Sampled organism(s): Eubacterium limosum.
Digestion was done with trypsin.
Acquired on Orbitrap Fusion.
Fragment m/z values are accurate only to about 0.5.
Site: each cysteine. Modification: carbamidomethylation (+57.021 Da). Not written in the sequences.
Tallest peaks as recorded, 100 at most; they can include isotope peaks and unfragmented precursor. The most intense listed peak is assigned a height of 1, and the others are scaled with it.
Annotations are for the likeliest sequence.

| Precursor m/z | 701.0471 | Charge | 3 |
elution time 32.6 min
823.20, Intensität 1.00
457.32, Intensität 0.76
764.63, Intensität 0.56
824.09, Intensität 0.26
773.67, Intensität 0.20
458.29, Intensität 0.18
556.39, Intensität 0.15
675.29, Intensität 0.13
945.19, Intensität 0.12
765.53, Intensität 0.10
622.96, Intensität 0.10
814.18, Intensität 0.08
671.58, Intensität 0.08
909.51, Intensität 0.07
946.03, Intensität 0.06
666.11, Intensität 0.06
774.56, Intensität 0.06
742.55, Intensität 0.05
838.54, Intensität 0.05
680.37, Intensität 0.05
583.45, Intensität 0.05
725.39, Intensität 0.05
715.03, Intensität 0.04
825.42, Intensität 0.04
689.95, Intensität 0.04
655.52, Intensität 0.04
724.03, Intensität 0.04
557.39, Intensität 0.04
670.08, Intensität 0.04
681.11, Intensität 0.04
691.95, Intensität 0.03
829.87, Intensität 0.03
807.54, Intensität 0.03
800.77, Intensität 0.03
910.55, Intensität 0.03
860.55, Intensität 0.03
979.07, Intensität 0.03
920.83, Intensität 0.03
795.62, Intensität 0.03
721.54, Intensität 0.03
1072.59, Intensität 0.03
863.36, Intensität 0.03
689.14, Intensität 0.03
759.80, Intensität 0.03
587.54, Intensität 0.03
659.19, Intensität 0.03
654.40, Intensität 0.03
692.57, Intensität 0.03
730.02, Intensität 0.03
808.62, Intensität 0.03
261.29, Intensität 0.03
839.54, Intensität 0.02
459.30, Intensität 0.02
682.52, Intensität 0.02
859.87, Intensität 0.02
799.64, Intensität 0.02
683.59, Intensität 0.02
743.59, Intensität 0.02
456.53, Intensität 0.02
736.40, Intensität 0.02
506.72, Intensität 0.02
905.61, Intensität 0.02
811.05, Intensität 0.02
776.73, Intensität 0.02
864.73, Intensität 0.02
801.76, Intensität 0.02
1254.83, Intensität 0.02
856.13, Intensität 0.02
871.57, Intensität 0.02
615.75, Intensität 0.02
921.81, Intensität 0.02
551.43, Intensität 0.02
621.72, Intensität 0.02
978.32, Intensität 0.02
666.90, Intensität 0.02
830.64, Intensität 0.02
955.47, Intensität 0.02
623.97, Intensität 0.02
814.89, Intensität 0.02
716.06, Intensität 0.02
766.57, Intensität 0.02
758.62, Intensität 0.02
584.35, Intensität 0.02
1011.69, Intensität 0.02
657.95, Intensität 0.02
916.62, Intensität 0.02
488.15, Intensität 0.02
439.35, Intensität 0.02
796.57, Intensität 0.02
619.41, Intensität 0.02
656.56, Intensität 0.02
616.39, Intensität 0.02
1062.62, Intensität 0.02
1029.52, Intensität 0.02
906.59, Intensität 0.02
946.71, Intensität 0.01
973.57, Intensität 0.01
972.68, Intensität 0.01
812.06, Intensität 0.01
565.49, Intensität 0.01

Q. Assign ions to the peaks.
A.
  261.29 y2+ +NK
  457.32 y4+ +PV
  556.39 y5+ +V
  655.52 y6+ +V
  742.55 y7+ +S
  583.45 b7+
  654.40 b8+ +A
  725.39 b9+ +A
  838.54 b10+ +L
  909.51 b11+ +A
  1072.59 b12+ +Y
  773.67 b17++
  823.20 b18++ +V
  764.63 b17-H2O++
  814.18 b18-H2O++
  458.29 y4+ isotope
  557.39 y5+ isotope
  584.35 b7+ isotope
  656.56 y6+ isotope
  743.59 y7+ isotope
  839.54 b10+ isotope
  910.55 b11+ isotope

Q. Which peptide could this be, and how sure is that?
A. VGGAQAVAALAYGTESVVPVNK - 99%

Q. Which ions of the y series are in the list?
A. y2, y4, y5, y6 and y7.